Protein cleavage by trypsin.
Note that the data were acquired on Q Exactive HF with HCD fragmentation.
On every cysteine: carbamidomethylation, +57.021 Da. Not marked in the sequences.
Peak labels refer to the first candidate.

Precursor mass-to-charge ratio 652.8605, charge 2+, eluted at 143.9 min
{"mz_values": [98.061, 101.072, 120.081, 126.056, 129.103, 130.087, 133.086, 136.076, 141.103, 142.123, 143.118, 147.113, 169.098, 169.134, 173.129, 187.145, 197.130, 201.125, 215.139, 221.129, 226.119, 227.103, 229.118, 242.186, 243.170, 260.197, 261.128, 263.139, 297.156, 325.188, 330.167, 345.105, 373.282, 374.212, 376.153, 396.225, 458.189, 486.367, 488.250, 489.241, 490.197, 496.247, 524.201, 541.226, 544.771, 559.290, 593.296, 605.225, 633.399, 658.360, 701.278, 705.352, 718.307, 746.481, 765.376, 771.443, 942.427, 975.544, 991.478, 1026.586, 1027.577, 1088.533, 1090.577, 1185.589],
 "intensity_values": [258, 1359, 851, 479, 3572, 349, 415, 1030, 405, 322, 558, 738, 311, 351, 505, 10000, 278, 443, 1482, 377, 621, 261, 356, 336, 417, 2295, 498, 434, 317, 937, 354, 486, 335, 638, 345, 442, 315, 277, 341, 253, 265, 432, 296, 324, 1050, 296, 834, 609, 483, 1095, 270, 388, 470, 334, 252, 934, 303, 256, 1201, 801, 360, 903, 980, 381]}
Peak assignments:
a2: 187.145
y2: 260.197
b2: 215.139
y9: 1090.577
y9-CH4SO: 1026.586
internal-IM[Oxidation]L: 374.212
internal-DND: 345.105
y5: 633.399
y2-NH3: 243.170
b3: 330.167
internal-DIM[Oxidation]: 376.153
y2-H2O: 242.186
y3: 373.282
y6: 746.481
b5-H2O: 541.226
internal-LDND: 458.189
b2-H2O: 197.130
y4: 486.367
internal-NDIM[Oxidation]: 490.197
internal-DIM[Oxidation]L: 489.241
Plausible peptides: {"TLDNDIM[Oxidation]LIKL": "high, 99%"}
Modified residues: oxidation on M7
Precursor mass error: +0.5 ppm
Explained intensity: 44%
Bonds covered: 7 of 10
Order not shown by the fragments: T1-L2, N4-D5, K10-L11